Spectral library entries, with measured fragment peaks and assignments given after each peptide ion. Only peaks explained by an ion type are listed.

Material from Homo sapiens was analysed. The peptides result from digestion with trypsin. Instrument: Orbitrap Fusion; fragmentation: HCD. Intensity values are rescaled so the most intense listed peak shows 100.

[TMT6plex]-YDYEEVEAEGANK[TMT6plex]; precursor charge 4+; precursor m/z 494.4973
(230.170 | 100) "cleaved tag"
(508.259 | 98) "b2+"
(376.275 | 70) "y1+"
(490.317 | 63) "y2+"
(136.075 | 59) "Imm-Y"
(929.408 | 51) "b5+"
(671.322 | 46) "b3+"
(800.363 | 33) "b4+"
(618.375 | 30) "y4+"
(201.086 | 20) "EA internal"
(229.118 | 20) "EV internal"
(173.091 | 16) "EA-CO internal"
(201.122 | 16) "EV-CO internal"
(473.286 | 15) "y2-NH3+"
(187.071 | 14) "EG internal"
(561.351 | 14) "y3+"
(643.329 | 13) "a3+"
(393.232 | 13) "b1+"
(183.076 | 12) "EA-H2O internal"
(818.454 | 10) "y6+"
(258.108 | 9) "AEG internal"
(211.107 | 8) "EV-H2O internal"
(901.414 | 8) "a5+"
(1028.477 | 7) "b6+"
(747.417 | 7) "y5+"
(911.396 | 6) "b5-H2O+"
(1157.516 | 6) "b7+"
(601.352 | 5) "y4-NH3+"
Estimated probability: 0.99